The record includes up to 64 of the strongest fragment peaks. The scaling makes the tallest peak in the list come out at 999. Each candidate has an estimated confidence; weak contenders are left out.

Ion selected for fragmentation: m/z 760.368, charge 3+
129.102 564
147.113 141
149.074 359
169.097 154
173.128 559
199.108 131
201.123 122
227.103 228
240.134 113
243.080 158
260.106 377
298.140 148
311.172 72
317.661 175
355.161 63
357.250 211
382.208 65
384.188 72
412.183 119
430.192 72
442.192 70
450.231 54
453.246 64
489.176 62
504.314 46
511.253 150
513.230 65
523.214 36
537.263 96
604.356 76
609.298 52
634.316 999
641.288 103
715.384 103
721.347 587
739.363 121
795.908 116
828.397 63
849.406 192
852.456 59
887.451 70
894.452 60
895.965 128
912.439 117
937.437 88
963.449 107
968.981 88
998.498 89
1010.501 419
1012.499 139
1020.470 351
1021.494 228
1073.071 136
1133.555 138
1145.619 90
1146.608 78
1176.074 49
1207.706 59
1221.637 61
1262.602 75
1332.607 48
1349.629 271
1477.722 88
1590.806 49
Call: MQNDSILKSELGNQSPSTSSR (0.99)
Modifications: none | Chemical formula: C91H155N29O37S | Share of listed intensity explained: 55% | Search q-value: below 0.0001 | Observed mass: 2278.082 Da | Stretches of unproven order: M1-Q2, N3-D4, T18-R21
Assignments: [(634.316, "y(6)"), (721.347, "y(7)"), (173.128, "internal SI-CO"), (1010.501, "y(19)^2"), (260.106, "b(2)"), (1020.470, "y(10)"), (1349.629, "y(13)"), (849.406, "y(8)"), (317.661, "y(6)^2"), (243.080, "b(2)-NH3"), (1133.555, "y(11)"), (895.965, "y(17)^2"), (201.123, "internal SI"), (739.363, "y(14)^2"), (795.908, "y(15)^2"), (963.449, "y(9)"), (537.263, "y(5)"), (1477.722, "y(14)"), (1262.602, "y(12)"), (430.192, "internal NDSI"), (887.451, "y(17)-NH3^2"), (489.176, "b(4)"), (852.456, "y(16)^2"), (450.231, "y(4)"), (1590.806, "y(15)"), (1332.607, "y(13)-NH3")]

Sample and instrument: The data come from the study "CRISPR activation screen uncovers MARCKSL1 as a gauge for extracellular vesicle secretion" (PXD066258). The sample is from Homo sapiens. TurboID streptavidin pull-down gel bands; reduction, alkylation, in-gel trypsin digestion. Protein cleavage by trypsin. Note that fragmentation was by HCD.